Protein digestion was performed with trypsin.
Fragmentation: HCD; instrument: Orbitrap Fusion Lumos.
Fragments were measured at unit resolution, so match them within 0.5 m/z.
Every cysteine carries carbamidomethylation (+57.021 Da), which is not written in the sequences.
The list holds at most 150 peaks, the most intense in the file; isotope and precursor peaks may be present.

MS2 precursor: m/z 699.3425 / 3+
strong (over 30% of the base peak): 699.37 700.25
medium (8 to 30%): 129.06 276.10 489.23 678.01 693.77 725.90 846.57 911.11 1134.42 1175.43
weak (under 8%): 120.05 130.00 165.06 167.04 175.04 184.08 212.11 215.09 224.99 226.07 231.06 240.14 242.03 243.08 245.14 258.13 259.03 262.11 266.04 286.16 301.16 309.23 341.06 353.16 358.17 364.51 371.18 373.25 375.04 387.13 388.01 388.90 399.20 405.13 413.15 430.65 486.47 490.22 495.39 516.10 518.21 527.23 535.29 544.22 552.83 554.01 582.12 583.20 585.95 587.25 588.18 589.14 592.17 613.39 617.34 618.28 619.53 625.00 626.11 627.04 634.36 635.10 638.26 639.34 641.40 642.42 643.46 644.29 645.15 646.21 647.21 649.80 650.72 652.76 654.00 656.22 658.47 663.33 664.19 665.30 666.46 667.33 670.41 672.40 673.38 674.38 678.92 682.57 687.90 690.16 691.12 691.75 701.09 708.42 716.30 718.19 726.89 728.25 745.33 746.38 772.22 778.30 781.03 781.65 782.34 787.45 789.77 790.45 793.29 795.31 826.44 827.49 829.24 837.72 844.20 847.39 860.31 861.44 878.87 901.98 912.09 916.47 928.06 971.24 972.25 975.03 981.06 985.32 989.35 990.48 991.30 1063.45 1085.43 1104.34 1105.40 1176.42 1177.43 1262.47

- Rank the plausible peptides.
  #1 M(ox)KEIQFQADEDQKNLSR (prob. 0.99)

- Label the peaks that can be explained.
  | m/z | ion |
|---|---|
| 175.04 | y1 |
| 262.11 | y2 |
| 276.10 | b2 |
| 405.13 | b3 |
| 489.23 | y4 |
| 495.39 | y8++ |
| 518.21 | b4 |
| 552.83 | y9++ |
| 588.18 | y10++ |
| 617.34 | y5 |
| 646.21 | b5 |
| 647.21 | b5 isotope |
| 725.90 | y12++ |
| 745.33 | y6 |
| 746.38 | y6 isotope |
| 789.77 | y13++ |
| 793.29 | b6 |
| 846.57 | y14++ |
| 860.31 | y7 |
| 911.11 | y15++ |
| 975.03 | y16++ |
| 989.35 | y8 |
| 990.48 | y8 isotope |
| 1104.34 | y9 |
| 1105.40 | y9 isotope |
| 1175.43 | y10 |
| 1176.42 | y10 isotope |

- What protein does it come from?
  Myosin heavy chain (A0A913XA98), residues 1833 to 1849 (shared; other genes: 1).

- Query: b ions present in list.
  b2, b3, b4, b5 and b6.